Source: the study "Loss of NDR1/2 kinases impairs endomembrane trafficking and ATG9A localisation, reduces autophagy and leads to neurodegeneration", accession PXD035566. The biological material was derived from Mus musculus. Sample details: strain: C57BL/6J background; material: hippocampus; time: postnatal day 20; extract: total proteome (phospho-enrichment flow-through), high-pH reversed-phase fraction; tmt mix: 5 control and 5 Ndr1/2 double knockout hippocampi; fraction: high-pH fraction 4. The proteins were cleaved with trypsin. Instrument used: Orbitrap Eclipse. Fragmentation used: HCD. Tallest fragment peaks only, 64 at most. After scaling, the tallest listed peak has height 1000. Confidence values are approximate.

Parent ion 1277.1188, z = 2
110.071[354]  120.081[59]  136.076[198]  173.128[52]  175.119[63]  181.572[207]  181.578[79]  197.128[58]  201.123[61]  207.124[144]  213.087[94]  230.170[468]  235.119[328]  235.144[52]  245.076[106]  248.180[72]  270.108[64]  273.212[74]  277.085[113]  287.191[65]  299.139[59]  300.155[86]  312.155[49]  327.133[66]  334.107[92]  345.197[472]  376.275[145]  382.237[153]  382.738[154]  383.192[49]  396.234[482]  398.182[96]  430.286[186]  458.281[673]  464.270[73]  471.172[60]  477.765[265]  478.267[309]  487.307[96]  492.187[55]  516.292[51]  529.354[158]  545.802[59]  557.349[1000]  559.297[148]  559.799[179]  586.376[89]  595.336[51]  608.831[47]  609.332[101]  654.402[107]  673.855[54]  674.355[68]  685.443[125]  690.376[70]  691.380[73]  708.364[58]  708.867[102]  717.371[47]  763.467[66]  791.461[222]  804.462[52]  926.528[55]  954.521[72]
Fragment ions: b3 (557.349); b2 (458.281); b1 (345.197); whole tag (230.170); imm H (110.071); b5 (791.461); imm Y (136.076); a2 (430.286); a3 (529.354); b4 (654.402); y2-H2O (245.076); int PHY (398.182); int M[Oxidation]EG (334.107); int IAD (300.155); b6 (954.521); a5 (763.467); a6 (926.528)
Top candidate: [TMT6plex]-DLVPHYYVESIADLM[Oxidation]EGLED (0.90)
Modified residues: a TMT 6/10/11-plex tag on the N-terminus and oxidation on M15
Chemical formula: C111[13C]4H174N23[15N]O39S
Precursor mass error: +1.4 ppm
Bonds covered: 6 of 19
Precursor neutral mass: 2552.223 Da
Order not fixed by the main ion series: Y7-D20